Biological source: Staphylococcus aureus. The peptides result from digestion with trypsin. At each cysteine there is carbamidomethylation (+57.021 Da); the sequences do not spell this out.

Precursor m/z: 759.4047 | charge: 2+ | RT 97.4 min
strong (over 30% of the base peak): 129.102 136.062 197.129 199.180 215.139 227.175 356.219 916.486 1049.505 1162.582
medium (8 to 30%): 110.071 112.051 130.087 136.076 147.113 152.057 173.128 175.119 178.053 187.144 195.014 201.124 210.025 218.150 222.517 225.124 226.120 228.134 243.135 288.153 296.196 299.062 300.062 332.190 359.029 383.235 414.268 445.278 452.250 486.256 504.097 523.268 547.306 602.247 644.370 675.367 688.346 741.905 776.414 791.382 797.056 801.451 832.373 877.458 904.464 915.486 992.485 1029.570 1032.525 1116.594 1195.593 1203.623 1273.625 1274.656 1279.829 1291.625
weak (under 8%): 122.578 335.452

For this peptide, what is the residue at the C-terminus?
K = lysine.

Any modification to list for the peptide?
None.

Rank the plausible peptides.
- LLEIGDTTQSELAK | 99%

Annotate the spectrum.
129.102 y1-H2O+
130.087 y1-NH3+
147.113 y1+
199.180 a2+
201.124 y2-NH3+
218.150 y2+
227.175 b2+
356.219 b3+
547.306 y5+
675.367 y6+
776.414 y7+
877.458 y8+
992.485 y9+
1049.505 y10+
1162.582 y11+
1273.625 y12-H2O+
1291.625 y12+

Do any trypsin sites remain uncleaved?
It has none.

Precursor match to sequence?
A theoretical m/z of 759.4065 puts the error at -2.4 ppm.